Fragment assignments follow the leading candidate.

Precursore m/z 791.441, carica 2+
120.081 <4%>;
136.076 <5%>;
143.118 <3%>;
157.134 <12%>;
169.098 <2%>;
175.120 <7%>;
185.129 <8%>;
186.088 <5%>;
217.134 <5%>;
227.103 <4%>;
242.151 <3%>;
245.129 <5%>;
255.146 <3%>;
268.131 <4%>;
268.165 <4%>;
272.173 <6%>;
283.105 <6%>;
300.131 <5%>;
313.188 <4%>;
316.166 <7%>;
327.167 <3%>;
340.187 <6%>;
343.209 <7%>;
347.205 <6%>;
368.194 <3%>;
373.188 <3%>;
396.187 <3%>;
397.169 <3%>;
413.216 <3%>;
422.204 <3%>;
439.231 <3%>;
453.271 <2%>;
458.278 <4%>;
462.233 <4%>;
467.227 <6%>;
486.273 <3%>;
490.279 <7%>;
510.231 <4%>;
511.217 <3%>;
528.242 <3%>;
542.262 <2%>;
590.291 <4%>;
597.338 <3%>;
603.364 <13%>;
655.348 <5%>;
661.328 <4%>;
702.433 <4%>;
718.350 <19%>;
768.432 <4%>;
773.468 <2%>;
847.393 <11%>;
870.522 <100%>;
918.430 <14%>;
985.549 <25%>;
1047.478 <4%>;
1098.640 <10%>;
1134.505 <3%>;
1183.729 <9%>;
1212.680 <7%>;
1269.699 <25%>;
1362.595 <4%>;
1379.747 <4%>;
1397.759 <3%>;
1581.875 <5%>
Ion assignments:
120.081,Imm-F
157.134,a2
169.098,int PA
175.120,y1
185.129,b2
186.088,int QG
242.151,int LQ
255.146,y2-NH3
268.165,int PAV
272.173,y2
300.131,int QGN
313.188,b3
316.166,int FAP
343.209,y3
413.216,int LQGN
467.227,b5-NH3
490.279,y4
597.338,b6
603.364,y5
702.433,y6
773.468,y7
870.522,y8
985.549,y9
1098.640,y10
1212.680,y11
1269.699,y12
1379.747,y13-H2O
1397.759,y13
1581.875,prec
Suggested sequence: ALQGNLDPAVLFAPR (confidence 0.99)
Elemental formula: C72H116N20O20; Calculated mass: 1580.8675 Da; Matched intensity: 63%; Cleavages seen: 13 of 14; From protein: Uroporphyrinogen decarboxylase (hemE, A0ABY3Z152); Location: 291-305; Taxon: Streptomyces rimosus; Measured neutral mass: 1580.867 Da

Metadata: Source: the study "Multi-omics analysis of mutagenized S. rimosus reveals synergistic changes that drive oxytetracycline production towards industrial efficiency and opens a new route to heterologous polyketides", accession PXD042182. The sample is from Streptomyces rimosus subsp. rimosus. Multi-omics comparison of wild-type Streptomyces rimosus with a classical-mutagenesis oxytetracycline hyperproducer, and a derivative in which the oxytetracycline cluster was deleted, grown in mannitol minimal medium. Label-free proteomes were taken during the oxytetracycline production phase (24 h) in biological triplicates. The runs here are MaxQuant peak-list partitions that each contain spectra from all samples. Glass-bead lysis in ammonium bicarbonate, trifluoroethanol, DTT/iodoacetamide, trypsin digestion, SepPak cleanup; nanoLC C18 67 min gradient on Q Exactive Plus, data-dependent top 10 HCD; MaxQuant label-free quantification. Sample conditions: material: cells. Peptides were generated by digestion with trypsin. Fragment peaks have been charge-reduced to 1+ wherever their charge could be determined.